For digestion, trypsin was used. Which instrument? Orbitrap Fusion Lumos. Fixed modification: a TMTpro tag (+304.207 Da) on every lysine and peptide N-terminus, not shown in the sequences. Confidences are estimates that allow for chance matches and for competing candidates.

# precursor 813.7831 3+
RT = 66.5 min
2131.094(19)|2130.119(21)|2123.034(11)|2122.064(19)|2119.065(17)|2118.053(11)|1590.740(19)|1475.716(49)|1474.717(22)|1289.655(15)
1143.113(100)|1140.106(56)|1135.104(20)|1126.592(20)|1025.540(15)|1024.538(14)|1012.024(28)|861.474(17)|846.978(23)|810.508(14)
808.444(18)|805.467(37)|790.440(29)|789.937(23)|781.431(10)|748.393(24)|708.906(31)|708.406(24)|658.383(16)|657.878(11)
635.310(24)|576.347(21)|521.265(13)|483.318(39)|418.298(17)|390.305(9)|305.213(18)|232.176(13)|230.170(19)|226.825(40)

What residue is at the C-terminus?
Arginine (R)

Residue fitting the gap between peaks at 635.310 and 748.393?
The residue matching the gap of 113.083 is leucine or isoleucine (L/I), residue mass 113.084.

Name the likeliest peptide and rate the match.
* IKN[Deamidated]GEYTYIINTTSGR (0.99)

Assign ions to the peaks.
305.21 = tag ion, 390.31 = a1, 418.30 = b1, 483.32 = b3++, 521.27 = y5, 576.35 = b5++, 635.31 = y6, 657.88 = b6++, 658.38 = b6++ M+1, 708.41 = b7++, 708.91 = b7++ M+1, 748.39 = y7, 781.43 = b8-NH3++, 789.94 = b8++, 790.44 = b8++ M+1, 861.47 = y8, 1024.54 = y9, 1025.54 = y9 M+1, 1474.72 = y13

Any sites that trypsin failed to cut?
The chain stayed uncut after K2, which makes 1.

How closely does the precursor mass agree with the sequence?
From the calculated m/z, 813.7840, an error of -1.1 ppm follows.